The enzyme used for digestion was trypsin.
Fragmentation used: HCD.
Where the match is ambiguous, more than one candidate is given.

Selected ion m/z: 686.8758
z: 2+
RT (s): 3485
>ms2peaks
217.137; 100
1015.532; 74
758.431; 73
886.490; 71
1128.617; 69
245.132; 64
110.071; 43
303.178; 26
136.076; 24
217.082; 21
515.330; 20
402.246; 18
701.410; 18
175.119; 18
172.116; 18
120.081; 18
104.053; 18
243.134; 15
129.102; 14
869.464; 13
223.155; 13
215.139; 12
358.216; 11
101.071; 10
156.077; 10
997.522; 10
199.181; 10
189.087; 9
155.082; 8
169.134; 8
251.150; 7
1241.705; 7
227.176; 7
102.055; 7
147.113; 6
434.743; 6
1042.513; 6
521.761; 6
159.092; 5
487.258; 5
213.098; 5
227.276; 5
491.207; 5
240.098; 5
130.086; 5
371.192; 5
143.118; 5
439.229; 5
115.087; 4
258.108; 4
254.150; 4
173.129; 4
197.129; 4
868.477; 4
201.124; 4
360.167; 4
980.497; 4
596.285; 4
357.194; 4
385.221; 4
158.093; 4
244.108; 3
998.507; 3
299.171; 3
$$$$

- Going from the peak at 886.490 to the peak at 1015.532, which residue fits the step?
  The interval measures 129.042 and matches glutamate (E), residue mass 129.043.

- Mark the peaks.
  y1 at 175.119, y3 at 303.178, y4 at 402.246, y5 at 515.330, y6 at 701.410, y7 at 758.431, y8 at 886.490, y9 at 1015.532, y10 at 1128.617, y11 at 1241.705, b2 at 245.132, b3 at 358.216, b4 at 487.258, y1-NH3 at 158.093, y4-NH3 at 385.221, y8-NH3 at 869.464, y9-H2O at 997.522, y9-NH3 at 998.507, a2 at 217.137, int(LL-CO) at 199.181, int(LE-CO) at 215.139, int(LL) at 227.176, int(EQ-H2O) at 240.098, int(LE) at 243.134, int(GW) at 244.108, int(EQ) at 258.108, int(GWL) at 357.194, int(LEQ) at 371.192, immonium Q at 101.071, immonium E at 102.055, immonium M at 104.053, immonium W at 159.092

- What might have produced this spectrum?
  {"MLLEQGWLVGAR": "confident"}

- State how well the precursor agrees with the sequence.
  The error is +2.7 ppm, given a calculated m/z of 686.8739.

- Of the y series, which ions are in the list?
  y1, y3, y4, y5, y6, y7, y8, y9, y10 and y11.